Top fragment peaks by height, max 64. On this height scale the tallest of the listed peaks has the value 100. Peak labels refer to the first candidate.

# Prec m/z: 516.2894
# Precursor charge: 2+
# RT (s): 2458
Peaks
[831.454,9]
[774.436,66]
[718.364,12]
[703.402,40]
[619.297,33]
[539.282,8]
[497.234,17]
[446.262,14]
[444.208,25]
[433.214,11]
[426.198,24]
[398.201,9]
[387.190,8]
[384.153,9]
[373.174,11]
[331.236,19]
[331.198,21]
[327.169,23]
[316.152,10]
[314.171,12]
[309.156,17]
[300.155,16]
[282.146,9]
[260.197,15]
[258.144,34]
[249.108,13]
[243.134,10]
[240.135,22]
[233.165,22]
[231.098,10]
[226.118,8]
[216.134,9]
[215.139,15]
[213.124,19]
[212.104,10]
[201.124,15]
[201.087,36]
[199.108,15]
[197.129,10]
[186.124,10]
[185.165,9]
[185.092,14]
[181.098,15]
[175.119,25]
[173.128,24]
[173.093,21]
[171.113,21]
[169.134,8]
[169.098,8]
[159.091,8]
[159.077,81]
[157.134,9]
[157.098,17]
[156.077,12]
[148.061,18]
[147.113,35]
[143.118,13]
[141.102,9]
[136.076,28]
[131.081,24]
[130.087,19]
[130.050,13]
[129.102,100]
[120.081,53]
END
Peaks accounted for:
| m/z | ion |
|---|---|
| 147.113 | y1 +K |
| 260.197 | y2 +I |
| 331.236 | y3 +A |
| 446.262 | y4 +D |
| 703.402 | y7 +GSL |
| 774.436 | y8 +A |
| 159.077 | b2 +TG |
| 258.144 | b3 +V |
| 129.102 | y1-H2O |
| 130.087 | y1-NH3 |
| 240.135 | b3-H2O |
| 131.081 | a2 |
| 300.155 | internal-LDA |
| 316.152 | internal-SLD |
| 373.174 | internal-GSLD |
| 387.190 | internal-SLDA |
Shortlist:
* TGVAGSLDAIK - 0.99
Modified residues: none
Molecular formula: C44H78N12O16
Error: -1.6 ppm
Backbone bonds with an ion: 7 of 10
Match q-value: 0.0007
Neutral mass: 1030.564 Da
Order not shown by the fragments: T1-G2, G5-L7

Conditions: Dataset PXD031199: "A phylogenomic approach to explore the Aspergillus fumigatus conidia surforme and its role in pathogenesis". The sample was digested using trypsin. Measured on Q Exactive HF.